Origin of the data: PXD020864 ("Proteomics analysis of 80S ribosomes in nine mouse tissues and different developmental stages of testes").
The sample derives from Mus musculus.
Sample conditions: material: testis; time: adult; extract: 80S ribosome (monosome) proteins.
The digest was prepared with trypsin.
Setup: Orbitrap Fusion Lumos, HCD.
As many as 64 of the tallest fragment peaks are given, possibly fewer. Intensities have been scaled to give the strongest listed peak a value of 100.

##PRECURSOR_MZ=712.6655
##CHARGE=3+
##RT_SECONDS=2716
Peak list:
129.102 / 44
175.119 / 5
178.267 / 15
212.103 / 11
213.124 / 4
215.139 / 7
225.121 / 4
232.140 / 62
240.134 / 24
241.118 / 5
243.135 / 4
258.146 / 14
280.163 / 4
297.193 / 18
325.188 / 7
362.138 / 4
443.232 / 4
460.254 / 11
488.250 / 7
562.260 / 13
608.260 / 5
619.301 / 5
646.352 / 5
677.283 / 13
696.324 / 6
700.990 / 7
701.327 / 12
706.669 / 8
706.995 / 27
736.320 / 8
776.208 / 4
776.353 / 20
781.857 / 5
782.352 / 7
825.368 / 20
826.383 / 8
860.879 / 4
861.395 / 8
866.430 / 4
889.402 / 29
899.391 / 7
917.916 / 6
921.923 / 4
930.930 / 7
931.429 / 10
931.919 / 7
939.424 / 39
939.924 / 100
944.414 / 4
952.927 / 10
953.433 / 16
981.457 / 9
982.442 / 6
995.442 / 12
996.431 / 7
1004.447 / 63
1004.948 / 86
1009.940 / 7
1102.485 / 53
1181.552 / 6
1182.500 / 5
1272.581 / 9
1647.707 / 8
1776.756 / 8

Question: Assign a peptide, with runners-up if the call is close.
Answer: KETGASSFLC(+57.02)RYPEYDGR 99%

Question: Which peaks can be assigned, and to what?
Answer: 175.119 -> y1+, 232.140 -> y2+, 736.320 -> y6+, 899.391 -> y7+, 608.260 -> y9++, 781.857 -> y12++, 825.368 -> y13++, 860.879 -> y14++, 889.402 -> y15++, 939.924 -> y16++, 1004.447 -> y17++, 258.146 -> b2+, 619.301 -> b11++, 952.927 -> b16++, 930.930 -> y16-H2O++, 995.442 -> y17-H2O++, 240.134 -> b2-H2O+, 241.118 -> b2-NH3+, 944.414 -> b16-NH3++, 706.669 -> parent-H2O+++, 706.995 -> parent-NH3+++, 782.352 -> y12++ isotope, 931.429 -> y16-H2O++ isotope, 953.433 -> b16++ isotope, 1004.948 -> y17++ isotope